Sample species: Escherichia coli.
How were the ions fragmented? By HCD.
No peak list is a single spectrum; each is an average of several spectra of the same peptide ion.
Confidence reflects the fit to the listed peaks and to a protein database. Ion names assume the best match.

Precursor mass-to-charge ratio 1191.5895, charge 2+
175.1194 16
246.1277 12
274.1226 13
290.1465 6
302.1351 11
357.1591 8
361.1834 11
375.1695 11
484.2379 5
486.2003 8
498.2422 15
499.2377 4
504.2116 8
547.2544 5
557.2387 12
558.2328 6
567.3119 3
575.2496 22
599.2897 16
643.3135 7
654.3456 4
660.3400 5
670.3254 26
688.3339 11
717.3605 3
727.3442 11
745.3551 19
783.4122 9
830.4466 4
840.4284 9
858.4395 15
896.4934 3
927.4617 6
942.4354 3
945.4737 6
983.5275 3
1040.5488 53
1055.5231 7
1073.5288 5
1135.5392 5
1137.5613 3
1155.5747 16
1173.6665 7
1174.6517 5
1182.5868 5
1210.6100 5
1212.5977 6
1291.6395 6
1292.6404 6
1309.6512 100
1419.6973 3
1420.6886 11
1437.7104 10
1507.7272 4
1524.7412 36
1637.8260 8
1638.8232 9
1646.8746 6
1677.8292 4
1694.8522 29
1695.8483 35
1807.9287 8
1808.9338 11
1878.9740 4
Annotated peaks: 175.12 is y1; 246.13 is a2; 274.12 is b2; 290.15 is y2; 302.14 is internal-TEA; 357.16 is b3-18; 361.18 is y3; 375.17 is b3; 486.20 is b4-18; 498.24 is y4; 499.24 is y4+i; 504.21 is b4; 547.25 is a5; 557.24 is b5-18; 558.23 is b5-18+i; 575.25 is b5; 599.29 is y5; 660.34 is a6; 670.33 is y6; 688.33 is b6; 717.36 is a7; 727.34 is b7-18; 745.36 is b7; 783.41 is y7; 830.45 is a8; 840.43 is b8-18; 858.44 is b8; 896.49 is y8; 927.46 is b9-18; 945.47 is b9; 983.53 is y9; 1040.55 is y10; 1055.52 is b10-18; 1073.53 is b10; 1137.56 is y11-18; 1155.57 is y11; 1182.59 is parent-18^2; 1212.60 is y12; 1291.64 is y13-18; 1292.64 is y13-18+i; 1309.65 is y13; 1419.70 is y14-18; 1420.69 is y14-17; 1437.71 is y14; 1507.73 is y15-17; 1524.74 is y15; 1637.83 is y16; 1638.82 is y16+i; 1677.83 is y17-17; 1694.85 is y17; 1695.85 is y17+i; 1807.93 is y18; 1808.93 is y18+i; 1878.97 is y19
Best hit: C(+57.02)LTEALGLSQPGN(+0.98)GSLLATHADR, probability 0.99
PTMs: carbamidomethylation on C1 and deamidation on N13 | Chemical formula: C99H164N30O36S | Share of listed intensity explained: 93% | Organism: Escherichia coli